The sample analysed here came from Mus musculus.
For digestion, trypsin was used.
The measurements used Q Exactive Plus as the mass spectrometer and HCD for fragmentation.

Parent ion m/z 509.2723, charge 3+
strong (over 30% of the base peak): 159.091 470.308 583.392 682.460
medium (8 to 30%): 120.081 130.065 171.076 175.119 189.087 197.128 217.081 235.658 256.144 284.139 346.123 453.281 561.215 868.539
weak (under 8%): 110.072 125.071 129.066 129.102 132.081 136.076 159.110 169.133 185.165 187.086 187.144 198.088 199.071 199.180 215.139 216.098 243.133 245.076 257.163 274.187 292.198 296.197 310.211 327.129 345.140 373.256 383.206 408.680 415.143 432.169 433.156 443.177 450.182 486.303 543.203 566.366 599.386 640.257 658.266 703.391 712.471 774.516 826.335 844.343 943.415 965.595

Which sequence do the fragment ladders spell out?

Given a precursor m/z of 509.2723 and a charge of 3+, the neutral mass equals 1524.795 Da.

y-ion ladder, read starting at the C-terminus, from H2O plus a proton (19.018):
y1 175.119: +156.101 = R
y2 274.187: +99.068 = V
y3 373.256: +99.069 = V
y4 470.308: +97.052 = P
y5 583.392: +113.084 = L/I
y6 682.460: +99.068 = V
y7 868.539: +186.079 = W
y8 965.595: +97.056 = P
From the end of the y ladder to the whole peptide (MH+): 560.21 = a gap of unknown composition

b ions: N-terminus first, starting mass one proton (1.007):
b2 217.081: +216.074 = perhaps D + T, or E + S (order unknown)
b3 346.123: +129.042 = E
b4 433.156: +87.033 = S
b5 561.215: +128.059 = Q
b6 658.266: +97.051 = P
b7 844.343: +186.077 = W
b8 943.415: +99.072 = V

These singly charged ions give only part of the sequence: [216.074]ESQPWVLPVVR. Leu and Ile weigh the same, so both are written L.

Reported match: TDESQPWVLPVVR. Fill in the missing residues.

TD weighs 216.075, for the gap of 216.074.
Its calculated mass is 1524.794 Da, and the precursor gives 1524.795.

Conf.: high
Peak labels: 159.091 (immonium W), 169.133 (int PV-CO), 175.119 (y1), 189.087 (a2), 197.128 (int PV), 198.088 (int SQ-H2O), 199.071 (b2-H2O), 216.098 (int SQ), 217.081 (b2), 235.658 (y4^2), 245.076 (int DE), 256.144 (int PW-CO), 257.163 (y2-NH3), 274.187 (y2), 284.139 (int PW), 292.198 (y5^2), 296.197 (int PVV), 310.211 (int VLP), 327.129 (int ESQ-H2O), 345.140 (int ESQ), 346.123 (b3), 373.256 (y3), 383.206 (int PWV), 415.143 (b4-H2O), 433.156 (b4), 453.281 (y4-NH3), 470.308 (y4), 543.203 (b5-H2O), 561.215 (b5), 566.366 (y5-NH3), 583.392 (y5), 640.257 (b6-H2O), 658.266 (b6), 682.460 (y6), 826.335 (b7-H2O), 844.343 (b7), 868.539 (y7), 943.415 (b8), 965.595 (y8)